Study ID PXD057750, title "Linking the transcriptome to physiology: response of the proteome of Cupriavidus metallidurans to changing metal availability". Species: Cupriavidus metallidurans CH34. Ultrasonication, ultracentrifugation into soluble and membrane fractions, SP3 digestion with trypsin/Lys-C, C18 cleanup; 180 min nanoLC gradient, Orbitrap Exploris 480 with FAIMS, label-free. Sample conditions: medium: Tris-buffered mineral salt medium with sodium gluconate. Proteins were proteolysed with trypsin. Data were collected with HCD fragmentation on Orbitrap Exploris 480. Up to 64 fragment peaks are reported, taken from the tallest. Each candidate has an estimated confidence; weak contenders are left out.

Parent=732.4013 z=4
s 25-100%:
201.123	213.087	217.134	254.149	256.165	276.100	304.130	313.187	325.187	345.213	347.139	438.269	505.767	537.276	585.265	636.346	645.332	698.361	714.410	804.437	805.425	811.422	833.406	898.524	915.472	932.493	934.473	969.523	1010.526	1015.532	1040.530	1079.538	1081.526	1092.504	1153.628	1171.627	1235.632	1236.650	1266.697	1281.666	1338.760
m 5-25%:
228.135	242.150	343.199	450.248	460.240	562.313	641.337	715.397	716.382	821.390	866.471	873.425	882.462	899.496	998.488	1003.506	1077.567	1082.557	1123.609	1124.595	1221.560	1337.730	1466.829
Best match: ALASIPSRDELIAQLLGVM[+15.9949]QAPVSGFAR [fairly confident]
Chemical formula: C129H216N36O39S
Theoretical neutral mass: 2925.5746 Da
Matched intensity: 46%
Species: Cupriavidus metallidurans
Stretches of unproven order: A1-A3, I5-E10, Q14-L16, G17-V18, A21-P22, G25-R28
Fragment matches:
804.437  y8
1153.628  b11
537.276  y5
932.493  y9
325.187  b4-H2O
1266.697  b12
256.165  b3
347.139  int(M[+15.9949]QA)
313.187  int(IAQ)
915.472  y9-NH3
1040.530  b10
438.269  b5-H2O
1235.632  y12
1015.532  y10-CH4SO
1171.627  y12-CH4SO
636.346  y6
1079.538  y10
304.130  int(GVM[+15.9949])
585.265  int(PSRDE)
715.397  y7-H2O
450.248  y4
716.382  y7-NH3
1337.730  b13
866.471  b17-NH3++
343.199  b4